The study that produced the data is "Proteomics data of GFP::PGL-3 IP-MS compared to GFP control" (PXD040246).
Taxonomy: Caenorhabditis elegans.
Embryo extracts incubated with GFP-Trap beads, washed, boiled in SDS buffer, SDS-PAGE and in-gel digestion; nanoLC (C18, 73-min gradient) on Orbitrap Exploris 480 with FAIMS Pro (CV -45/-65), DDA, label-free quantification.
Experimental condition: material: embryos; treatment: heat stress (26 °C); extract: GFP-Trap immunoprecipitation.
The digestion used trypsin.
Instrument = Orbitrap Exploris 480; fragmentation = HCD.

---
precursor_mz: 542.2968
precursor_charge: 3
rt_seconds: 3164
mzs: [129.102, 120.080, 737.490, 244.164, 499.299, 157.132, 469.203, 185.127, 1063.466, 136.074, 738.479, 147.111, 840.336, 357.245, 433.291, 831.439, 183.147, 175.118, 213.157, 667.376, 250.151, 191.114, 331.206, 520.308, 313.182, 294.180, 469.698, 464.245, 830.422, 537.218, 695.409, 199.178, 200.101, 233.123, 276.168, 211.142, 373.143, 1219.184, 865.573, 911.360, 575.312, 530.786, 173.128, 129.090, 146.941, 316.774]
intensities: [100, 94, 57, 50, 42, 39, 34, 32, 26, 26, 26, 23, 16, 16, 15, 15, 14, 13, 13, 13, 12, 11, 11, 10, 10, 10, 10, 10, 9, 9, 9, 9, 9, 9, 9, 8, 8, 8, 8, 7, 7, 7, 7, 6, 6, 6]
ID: ALIAQGSGPYFYLPK
Confidence in the match: secure, 99%
Calculated mass: 1623.8661 Da | Error: +1.5 ppm | Bond coverage: 8 of 14 | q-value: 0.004 | Protein: Bifunctional glyoxylate cycle protein (icl-1, Q10663) | Protein positions: 636-650 | Protein's organism: Caenorhabditis elegans | Precursor neutral mass: 1623.869 Da
What each peak is: 120.080 imm. F, 129.102 y(1)-H2O, 136.074 imm. Y, 147.111 y(1), 157.132 a(2), 185.127 b(2), 244.164 y(2), 313.182 internal-IAQ, 357.245 y(3), 464.245 y(7)²⁺, 520.308 y(4), 667.376 y(5), 830.422 y(6)